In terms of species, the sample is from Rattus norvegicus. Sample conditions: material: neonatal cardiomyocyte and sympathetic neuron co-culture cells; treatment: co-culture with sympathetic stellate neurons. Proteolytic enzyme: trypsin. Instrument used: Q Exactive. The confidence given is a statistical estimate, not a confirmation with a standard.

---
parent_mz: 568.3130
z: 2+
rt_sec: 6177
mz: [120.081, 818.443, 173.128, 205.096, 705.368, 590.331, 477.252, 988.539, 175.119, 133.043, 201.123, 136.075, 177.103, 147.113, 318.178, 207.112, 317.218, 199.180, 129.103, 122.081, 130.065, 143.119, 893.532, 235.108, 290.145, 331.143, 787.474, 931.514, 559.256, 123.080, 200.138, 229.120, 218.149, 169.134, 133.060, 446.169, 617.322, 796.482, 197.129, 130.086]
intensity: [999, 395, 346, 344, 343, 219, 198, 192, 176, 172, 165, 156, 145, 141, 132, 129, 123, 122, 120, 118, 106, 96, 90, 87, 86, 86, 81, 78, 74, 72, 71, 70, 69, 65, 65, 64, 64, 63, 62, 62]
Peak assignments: {"y1 +K": 147.113, "y3 +GL": 317.218, "y4 +C(+57.02)": 477.252, "y5 +I": 590.331, "y6 +D": 705.368, "y7 +L": 818.443, "y8 +L": 931.514, "y9 +G": 988.539, "b2 +FG": 205.096, "b3 +L": 318.178, "y1-H2O": 129.103, "y1-NH3": 130.086, "a2": 177.103, "internal LD-CO": 201.123, "internal LD": 229.120, "internal IC(+57.02)G": 331.143, "internal DIC(+57.02)G": 446.169, "F immonium": 120.081, "C(cam) immonium": 133.043}
Candidates, best first:
1) FGLLDIC(+57.02)GLK (confident)
Modifications: carbamidomethylation on C7; Molecular formula: C52H86N12O14S; Calculated mass: 1134.6107 Da; Intensity explained: 65%; Bond coverage: 8 of 9; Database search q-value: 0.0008; Peptide ends: one end was not made by the enzyme; Order not shown by the fragments: G8-L9